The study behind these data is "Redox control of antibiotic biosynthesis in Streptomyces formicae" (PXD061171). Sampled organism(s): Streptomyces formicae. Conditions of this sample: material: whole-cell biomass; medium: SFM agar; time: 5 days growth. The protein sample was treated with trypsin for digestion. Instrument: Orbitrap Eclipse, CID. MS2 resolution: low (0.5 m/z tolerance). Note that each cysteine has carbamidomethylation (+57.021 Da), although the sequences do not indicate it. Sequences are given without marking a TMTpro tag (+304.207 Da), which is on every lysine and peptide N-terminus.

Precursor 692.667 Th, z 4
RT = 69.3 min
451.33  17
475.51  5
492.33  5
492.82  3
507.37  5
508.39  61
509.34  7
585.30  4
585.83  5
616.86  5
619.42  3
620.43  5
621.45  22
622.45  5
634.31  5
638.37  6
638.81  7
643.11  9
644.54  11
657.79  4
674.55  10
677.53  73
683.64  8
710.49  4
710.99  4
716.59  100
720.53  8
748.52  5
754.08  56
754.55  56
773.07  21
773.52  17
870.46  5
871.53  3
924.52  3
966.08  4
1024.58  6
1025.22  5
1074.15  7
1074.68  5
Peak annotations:
y1	451.33
b3²⁺	475.51
y2	508.39
y2 13C	509.34
y3	621.45
y3 13C	622.45
y4	720.53
b13²⁺	924.52
b15²⁺	1024.58
b16²⁺	1074.15
First choice: LVKPANTAGDNGTTVVIGK
Certainty: 90%
Modified residues: only the fixed ones; Theoretical neutral mass: 2766.6425 Da; Bond coverage: 6 of 18; Protein: Putative membrane protein (KY5_2045, A0A291Q6F1); Position in protein: 71-89; Organism: Streptomyces formicae